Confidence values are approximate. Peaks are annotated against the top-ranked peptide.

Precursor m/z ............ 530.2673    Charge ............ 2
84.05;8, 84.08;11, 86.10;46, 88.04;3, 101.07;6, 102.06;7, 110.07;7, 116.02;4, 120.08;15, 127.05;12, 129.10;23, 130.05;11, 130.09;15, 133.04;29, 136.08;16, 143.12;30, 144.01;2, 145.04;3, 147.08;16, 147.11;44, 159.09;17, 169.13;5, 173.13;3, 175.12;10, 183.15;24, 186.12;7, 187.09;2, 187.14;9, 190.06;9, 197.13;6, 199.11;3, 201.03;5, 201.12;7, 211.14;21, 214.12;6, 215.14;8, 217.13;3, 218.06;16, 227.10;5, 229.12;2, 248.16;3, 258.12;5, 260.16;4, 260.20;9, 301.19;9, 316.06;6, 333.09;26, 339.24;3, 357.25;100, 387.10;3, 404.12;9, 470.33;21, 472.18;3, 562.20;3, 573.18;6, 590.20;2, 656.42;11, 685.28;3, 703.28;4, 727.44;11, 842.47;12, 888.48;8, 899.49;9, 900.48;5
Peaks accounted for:
* 147.11 = y1 +K
* 260.20 = y2 +I
* 357.25 = y3 +P
* 470.33 = y4 +L
* 656.42 = y5 +W
* 727.44 = y6 +A
* 842.47 = y7 +D
* 899.49 = y8 +G
* 218.06 = b2 +C(+57.02)G
* 333.09 = b3 +D
* 404.12 = b4 +A
* 590.20 = b5 +W
* 703.28 = b6 +L
* 129.10 = y1-H2O
* 130.09 = y1-NH3
* 339.24 = y3-H2O
* 685.28 = b6-H2O
* 133.04 = a1
* 190.06 = a2
* 562.20 = a5
* 183.15 = internal-LP-CO
* 211.14 = internal-LP
* 258.12 = internal-AW
* 84.08 = imm. K-NH3
* 86.10 = imm. L/I
* 88.04 = imm. D
* 159.09 = imm. W
ID: C(+57.02)GDAWLPIK
Confidence in the match: 0.99
Elemental formula: C48H74N12O13S | Calculated mass: 1058.5219 Da | Bond coverage: 8 of 8 | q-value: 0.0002 | Neutral mass: 1058.520 Da

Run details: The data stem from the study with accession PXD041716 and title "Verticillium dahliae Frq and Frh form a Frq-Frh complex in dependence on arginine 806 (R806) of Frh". Sample: Verticillium dahliae JR2. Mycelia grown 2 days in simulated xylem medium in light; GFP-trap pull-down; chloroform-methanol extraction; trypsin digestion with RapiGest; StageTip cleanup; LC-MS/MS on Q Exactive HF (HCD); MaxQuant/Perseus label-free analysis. Conditions of this sample: strain: JR2; material: mycelium; medium: simulated xylem medium; time: 2 days; extract: GFP pull-down eluate. Proteins were proteolysed with trypsin. Measurements were performed with Q Exactive HF as the instrument. These are deconvoluted peaks, so an ion of higher charge, the precursor included, can appear at its 1+ m/z.